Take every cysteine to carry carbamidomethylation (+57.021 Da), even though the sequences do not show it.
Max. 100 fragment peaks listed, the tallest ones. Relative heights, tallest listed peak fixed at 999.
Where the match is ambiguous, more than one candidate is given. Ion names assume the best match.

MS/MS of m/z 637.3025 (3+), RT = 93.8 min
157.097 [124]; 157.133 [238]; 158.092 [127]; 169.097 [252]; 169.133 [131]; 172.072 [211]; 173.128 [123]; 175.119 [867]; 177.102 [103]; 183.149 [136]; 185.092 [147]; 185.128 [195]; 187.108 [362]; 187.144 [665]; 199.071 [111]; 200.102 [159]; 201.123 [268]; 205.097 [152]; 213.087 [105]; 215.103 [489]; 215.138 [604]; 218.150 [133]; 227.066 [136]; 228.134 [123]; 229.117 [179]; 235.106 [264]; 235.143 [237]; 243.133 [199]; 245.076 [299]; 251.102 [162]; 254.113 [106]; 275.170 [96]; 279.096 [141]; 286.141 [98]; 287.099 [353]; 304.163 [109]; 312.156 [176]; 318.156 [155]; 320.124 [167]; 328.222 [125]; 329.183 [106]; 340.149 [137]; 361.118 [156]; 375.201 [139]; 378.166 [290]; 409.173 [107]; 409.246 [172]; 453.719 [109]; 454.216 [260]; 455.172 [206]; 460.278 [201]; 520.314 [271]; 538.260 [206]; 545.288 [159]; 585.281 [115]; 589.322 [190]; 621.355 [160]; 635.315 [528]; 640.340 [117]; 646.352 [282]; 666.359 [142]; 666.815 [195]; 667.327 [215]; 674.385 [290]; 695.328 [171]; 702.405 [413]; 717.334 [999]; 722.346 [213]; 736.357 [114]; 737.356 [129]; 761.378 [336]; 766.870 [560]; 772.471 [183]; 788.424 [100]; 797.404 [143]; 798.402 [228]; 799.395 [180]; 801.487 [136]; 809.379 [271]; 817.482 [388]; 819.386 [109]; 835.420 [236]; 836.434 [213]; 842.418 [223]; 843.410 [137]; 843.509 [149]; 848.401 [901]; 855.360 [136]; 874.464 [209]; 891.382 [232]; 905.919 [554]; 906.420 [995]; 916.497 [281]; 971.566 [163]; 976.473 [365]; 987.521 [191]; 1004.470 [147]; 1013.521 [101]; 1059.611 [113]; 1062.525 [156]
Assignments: no ion series assigned
Interpretation: no confident match

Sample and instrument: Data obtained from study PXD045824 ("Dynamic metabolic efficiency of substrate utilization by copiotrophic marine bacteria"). The study's record names Alteromonas macleodii and Ruegeria pomeroyi DSS-3. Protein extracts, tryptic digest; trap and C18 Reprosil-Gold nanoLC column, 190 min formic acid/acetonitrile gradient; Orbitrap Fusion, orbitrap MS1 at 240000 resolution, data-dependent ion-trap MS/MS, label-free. Sample details: strain: DSS-3; material: cells; medium: acetate. For digestion, trypsin was used. The peptides were measured on Orbitrap Fusion.